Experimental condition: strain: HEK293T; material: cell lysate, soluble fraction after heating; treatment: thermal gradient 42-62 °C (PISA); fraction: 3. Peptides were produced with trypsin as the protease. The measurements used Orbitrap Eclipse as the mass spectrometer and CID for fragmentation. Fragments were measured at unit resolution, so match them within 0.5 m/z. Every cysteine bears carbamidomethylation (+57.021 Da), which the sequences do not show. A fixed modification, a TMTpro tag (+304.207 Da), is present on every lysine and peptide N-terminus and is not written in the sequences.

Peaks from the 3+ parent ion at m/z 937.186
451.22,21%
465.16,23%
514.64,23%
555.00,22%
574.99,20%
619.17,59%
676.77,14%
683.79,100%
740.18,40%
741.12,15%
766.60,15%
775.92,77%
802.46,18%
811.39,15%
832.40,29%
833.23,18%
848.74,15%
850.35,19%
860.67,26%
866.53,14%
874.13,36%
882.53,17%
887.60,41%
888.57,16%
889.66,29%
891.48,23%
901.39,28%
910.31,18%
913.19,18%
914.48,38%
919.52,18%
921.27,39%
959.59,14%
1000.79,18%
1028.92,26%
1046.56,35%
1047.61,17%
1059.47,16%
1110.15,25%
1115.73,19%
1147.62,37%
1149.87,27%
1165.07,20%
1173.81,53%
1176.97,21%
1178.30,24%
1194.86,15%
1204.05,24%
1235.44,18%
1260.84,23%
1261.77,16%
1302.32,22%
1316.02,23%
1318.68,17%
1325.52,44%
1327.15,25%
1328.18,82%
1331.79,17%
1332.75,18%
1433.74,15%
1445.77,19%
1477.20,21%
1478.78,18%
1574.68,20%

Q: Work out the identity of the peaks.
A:
b1 465.16
b5 2+ 619.17
b6 2+ 683.79
b7 2+ 740.18
b8 2+ 775.92
b9 2+ 832.40
b10 2+ 882.53
y8 959.59
y9 1046.56
y9 isotope 1047.61
y10 1147.62
b15 2+ 1176.97
y11 1260.84
y11 isotope 1261.77
b18 2+ 1318.68
y12 1331.79
b7 1478.78

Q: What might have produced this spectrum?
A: CPIKEEIALTSGEWEVLAR (0.99)

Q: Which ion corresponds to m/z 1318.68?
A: m/z 1318.68 is assigned as b18 2+, that is, the first 18 residues (CPIKEEIALTSGEWEVLA), charge 2+.